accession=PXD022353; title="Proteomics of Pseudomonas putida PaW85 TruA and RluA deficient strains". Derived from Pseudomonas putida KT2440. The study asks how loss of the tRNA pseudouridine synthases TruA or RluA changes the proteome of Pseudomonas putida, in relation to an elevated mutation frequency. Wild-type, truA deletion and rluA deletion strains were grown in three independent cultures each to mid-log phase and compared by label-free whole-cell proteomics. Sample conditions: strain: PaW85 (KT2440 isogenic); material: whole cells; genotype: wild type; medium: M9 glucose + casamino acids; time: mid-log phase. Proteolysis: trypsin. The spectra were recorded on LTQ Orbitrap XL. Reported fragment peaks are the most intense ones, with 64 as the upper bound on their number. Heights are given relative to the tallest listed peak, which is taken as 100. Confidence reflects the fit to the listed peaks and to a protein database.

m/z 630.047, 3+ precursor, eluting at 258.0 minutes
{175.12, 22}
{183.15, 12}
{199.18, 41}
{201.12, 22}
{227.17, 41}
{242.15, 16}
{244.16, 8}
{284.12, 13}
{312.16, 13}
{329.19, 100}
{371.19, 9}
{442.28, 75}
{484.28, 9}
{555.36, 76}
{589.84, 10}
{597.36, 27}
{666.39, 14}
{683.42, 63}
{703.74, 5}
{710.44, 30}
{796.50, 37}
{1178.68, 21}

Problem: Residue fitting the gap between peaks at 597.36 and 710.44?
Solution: Difference 113.08, in line with leucine or isoleucine (L/I) (residue mass 113.08).

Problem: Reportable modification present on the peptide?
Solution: No, nothing to report.

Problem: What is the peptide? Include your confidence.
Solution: LLLEAGIPEGVLQLLPGR
How sure: high, 99%
Alternatives: none in contention

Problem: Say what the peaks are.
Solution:
ion	m/z
y(1)	175.12
a(2)	199.18
b(2)	227.17
internal LQ	242.15
internal PEG	284.12
y(3)-NH3	312.16
y(3)	329.19
internal LEAG	371.19
y(4)	442.28
y(5)	555.36
y(11)^2	589.84
b(6)	597.36
y(6)-NH3	666.39
y(6)	683.42
b(7)	710.44
y(7)	796.50
y(11)	1178.68